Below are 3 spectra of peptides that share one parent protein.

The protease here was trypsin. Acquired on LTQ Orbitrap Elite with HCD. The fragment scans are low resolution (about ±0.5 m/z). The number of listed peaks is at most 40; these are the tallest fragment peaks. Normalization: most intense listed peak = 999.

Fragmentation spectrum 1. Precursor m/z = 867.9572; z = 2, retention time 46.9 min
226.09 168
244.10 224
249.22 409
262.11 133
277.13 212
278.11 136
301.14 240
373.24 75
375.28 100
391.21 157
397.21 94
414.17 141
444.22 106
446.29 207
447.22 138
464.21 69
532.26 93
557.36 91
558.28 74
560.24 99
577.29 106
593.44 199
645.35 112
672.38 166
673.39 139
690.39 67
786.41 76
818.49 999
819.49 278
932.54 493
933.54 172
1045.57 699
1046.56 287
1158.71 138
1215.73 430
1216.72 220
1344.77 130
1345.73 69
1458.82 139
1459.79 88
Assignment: LYNEGILNPQFALDK
Certainty: 99%
Peak annotations: 244.10: y2-H2O; 249.22: a2; 262.11: y2; 277.13: b2; 373.24: b3-H2O; 375.28: y3; 391.21: b3; 446.29: y4; 560.24: b5-NH3; 577.29: b5; 593.44: y5; 672.38: b6-H2O; 690.39: b6; 786.41: b7-NH3; 818.49: y7; 819.49: y7 M+1; 932.54: y8; 933.54: y8 M+1; 1045.57: y9; 1046.56: y9 M+1; 1158.71: y10; 1215.73: y11; 1216.72: y11 M+1; 1344.77: y12; 1345.73: y12 M+1; 1458.82: y13; 1459.79: y13 M+1

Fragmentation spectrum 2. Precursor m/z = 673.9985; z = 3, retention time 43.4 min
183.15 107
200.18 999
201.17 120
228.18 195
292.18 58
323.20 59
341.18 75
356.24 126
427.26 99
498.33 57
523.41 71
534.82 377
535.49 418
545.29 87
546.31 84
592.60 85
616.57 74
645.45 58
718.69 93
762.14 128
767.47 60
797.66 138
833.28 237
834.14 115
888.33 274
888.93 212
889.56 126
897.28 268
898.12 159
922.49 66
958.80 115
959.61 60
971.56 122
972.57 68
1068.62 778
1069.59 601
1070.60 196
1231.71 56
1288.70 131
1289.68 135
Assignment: NIQAASFGYPGFEDTFKK
Certainty: 99%
Peak annotations: 200.18: a2; 228.18: b2; 356.24: b3; 427.26: b4; 498.33: b5; 523.41: y4; 534.82: y9++; 616.57: y10++; 718.69: y12++; 762.14: y13++; 767.47: y6; 797.66: y14++; 833.28: y15++; 897.28: y16++; 971.56: y8; 972.57: y8 M+1; 1068.62: y9; 1069.59: y9 M+1; 1231.71: y10; 1288.70: y11

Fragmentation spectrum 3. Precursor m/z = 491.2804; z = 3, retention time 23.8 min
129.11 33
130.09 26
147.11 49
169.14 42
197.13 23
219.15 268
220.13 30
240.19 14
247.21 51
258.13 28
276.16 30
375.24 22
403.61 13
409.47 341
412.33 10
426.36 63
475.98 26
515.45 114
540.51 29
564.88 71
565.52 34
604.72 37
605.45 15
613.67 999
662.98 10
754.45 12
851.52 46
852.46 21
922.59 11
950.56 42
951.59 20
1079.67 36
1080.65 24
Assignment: FVPVLRQQEVEK
Certainty: 99%
Peak annotations: 129.11: y1-H2O; 147.11: y1; 219.15: a2; 247.21: b2; 258.13: y2-H2O; 276.16: y2; 375.24: y3; 409.47: y10+++; 475.98: b8-H2O++; 515.45: y8++; 540.51: b9-H2O++; 564.88: y9++; 613.67: y10++; 950.56: b8-H2O; 1079.67: b9-H2O; 1080.65: b9-H2O M+1

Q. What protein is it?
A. Extracellular solute-binding protein family 1 (Ccel_0145, B8I4H9, Ruminiclostridium cellulolyticum).

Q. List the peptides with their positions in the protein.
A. FVPVLRQQEVEK (90-101), LYNEGILNPQFALDK (272-286), NIQAASFGYPGFEDTFKK (435-452).

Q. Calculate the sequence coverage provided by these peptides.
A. Coverage = 45/530 residues = 8%.